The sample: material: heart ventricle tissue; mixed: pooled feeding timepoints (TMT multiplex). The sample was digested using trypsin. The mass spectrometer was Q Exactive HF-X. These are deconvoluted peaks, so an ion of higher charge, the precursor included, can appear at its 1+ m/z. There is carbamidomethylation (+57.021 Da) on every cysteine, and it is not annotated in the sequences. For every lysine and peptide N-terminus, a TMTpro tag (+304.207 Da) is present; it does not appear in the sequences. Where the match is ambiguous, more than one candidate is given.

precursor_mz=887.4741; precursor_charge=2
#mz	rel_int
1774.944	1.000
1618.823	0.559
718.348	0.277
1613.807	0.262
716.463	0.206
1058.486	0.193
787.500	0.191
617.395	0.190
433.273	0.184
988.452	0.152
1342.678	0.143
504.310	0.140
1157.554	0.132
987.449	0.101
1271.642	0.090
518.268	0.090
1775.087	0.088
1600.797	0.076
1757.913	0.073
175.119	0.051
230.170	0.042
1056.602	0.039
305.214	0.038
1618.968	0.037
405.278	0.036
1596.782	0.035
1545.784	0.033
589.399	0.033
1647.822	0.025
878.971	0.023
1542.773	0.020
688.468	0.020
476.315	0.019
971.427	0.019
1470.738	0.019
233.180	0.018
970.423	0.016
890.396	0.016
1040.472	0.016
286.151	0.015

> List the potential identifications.
QALVAPGDAESQQR
Match probability: 0.99

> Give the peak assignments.
y(1) (175.119), y(2)-NH3 (286.151), whole tag (305.214), a(1) (405.278), b(1) (433.273), a(2) (476.315), b(2) (504.310), y(4) (518.268), a(3) (589.399), b(3) (617.395), a(4) (688.468), b(4) (716.463), y(6) (718.348), b(5) (787.500), y(8) (890.396), y(9)-NH3 (970.423), y(9)-NH3 M+1 (971.427), y(9) (987.449), y(10)-H2O (1040.472), b(8) (1056.602), y(10) (1058.486), y(11) (1157.554)

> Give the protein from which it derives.
Talin-2 isoform X1 (TLN2, A0A9F2NHH7), residues 1173 to 1186.

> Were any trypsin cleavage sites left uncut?
None present.